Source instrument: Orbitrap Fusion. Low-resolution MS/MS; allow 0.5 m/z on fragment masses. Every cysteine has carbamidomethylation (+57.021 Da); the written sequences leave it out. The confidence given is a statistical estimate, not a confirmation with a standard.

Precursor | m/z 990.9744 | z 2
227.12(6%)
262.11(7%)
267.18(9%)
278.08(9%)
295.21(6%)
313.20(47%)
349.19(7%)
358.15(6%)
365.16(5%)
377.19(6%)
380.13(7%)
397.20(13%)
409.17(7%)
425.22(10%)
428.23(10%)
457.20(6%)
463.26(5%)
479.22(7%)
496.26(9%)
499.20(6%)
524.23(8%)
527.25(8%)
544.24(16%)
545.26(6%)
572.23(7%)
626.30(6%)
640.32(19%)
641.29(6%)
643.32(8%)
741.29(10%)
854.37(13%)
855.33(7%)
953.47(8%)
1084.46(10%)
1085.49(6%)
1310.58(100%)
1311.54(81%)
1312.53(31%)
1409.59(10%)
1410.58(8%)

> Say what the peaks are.
y(2) (313.20) | y(3) (428.23) | y(5) (640.32) | y(6) (741.29) | y(7) (854.37) | y(8) (953.47) | y(9) (1084.46) | y(11) (1310.58) | y(12) (1409.59) | b(4) (409.17) | b(5) (572.23) | b(2)-NH3 (278.08) | a(2) (267.18) | a(5) (544.24) | a(6) (643.32) | y(5) isotope (641.29) | y(7) isotope (855.33) | y(9) isotope (1085.49) | y(11) isotope (1311.54) | y(12) isotope (1410.58)

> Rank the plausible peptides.
FFGGYVPEMVLTPDDQR(+10.01)
Reliability: 99%
Alternatives: none found

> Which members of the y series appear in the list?
y2, y3, y5, y6, y7, y8, y9, y11 and y12.